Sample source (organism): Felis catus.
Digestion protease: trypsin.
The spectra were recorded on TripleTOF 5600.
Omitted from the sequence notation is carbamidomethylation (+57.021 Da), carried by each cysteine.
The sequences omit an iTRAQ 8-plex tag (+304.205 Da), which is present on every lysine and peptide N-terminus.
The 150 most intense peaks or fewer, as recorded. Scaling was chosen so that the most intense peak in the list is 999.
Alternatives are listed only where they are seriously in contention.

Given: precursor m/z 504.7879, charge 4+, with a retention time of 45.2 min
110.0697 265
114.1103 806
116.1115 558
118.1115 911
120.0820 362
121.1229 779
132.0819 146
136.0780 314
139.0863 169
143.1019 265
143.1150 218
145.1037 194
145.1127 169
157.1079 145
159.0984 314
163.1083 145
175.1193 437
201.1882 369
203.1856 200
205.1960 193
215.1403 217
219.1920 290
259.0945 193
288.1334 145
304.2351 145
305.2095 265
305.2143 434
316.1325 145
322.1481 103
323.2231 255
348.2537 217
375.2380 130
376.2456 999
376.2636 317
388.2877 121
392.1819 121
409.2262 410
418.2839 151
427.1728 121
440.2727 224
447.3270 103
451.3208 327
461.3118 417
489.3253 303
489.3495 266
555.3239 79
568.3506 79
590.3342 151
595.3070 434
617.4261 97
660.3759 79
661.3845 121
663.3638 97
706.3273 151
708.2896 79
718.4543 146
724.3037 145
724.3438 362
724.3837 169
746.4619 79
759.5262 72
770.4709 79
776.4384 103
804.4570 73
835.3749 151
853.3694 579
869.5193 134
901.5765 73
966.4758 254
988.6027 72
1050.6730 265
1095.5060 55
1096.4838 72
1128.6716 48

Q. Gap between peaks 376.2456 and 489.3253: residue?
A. Between the peaks lies a gap of 113.0797, matching leucine or isoleucine (L/I), for which the residue mass is 113.0841.

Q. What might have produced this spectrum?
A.
#1 AIKELEEWYAR - 0.99

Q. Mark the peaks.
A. tag reporter = 114.1103; tag reporter = 116.1115; tag reporter = 118.1115; tag reporter = 121.1229; imm Y = 136.0780; y1-18 = 157.1079; y1 = 175.1193; tag ion = 305.2095; a1 = 348.2537; b1 = 376.2456; y3 = 409.2262; b3(2+) = 461.3118; b2 = 489.3253; y4 = 595.3070; y5-18 = 706.3273; y5 = 724.3438; b8(2+) = 804.4570; y6-18 = 835.3749; y6 = 853.3694; y7 = 966.4758; b4 = 1050.6730; y8 = 1095.5060

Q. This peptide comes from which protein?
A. Clathrin light chain (CLTA, A0ABI7WWC5), residues 139 to 149.

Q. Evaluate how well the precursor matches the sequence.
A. Calculation gives m/z 504.7898, hence an error of -3.8 ppm.

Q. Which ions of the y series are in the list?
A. y1, y3, y4, y5, y6, y7 and y8.

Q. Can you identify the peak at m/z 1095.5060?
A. Ion y8 is the peak at m/z 1095.5060: the last 8 residues (ELEEWYAR), charge 1+.